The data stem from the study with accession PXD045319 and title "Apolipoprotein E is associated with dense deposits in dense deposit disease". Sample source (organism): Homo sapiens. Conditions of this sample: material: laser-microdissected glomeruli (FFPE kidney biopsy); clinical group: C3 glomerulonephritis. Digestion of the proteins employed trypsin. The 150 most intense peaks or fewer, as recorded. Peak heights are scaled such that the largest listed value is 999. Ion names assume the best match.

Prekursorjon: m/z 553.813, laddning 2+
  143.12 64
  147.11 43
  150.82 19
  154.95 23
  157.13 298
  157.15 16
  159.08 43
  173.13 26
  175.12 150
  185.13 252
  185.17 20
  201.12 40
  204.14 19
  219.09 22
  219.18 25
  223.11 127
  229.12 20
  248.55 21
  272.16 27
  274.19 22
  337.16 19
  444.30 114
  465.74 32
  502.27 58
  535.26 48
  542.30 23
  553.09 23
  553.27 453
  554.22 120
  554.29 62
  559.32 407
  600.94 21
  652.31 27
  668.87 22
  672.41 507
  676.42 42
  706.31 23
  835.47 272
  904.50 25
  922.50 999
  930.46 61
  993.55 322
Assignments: y1+ +R = 175.12; y2+ +V = 274.19; y3+ +K(+42.01) = 444.30; y4+ +D = 559.32; y5+ +L = 672.41; y6+ +Y = 835.47; y7+ +S = 922.50; y8+ +A = 993.55; b2+ +LA = 185.13; b3+ +S = 272.16; y4-NH3+ = 542.30; y7-H2O+ = 904.50; a2+ = 157.13; int(AS) = 159.08; int(LD-CO) = 201.12; int(LD) = 229.12; immonium K(ac) = 143.12
Call: LASYLDK(+42.01)VR [highly likely]
Matched intensity: 72%
Backbone bonds with an ion: 8 of 8
Observed mass: 1105.611 Da
Stretches of unproven order: none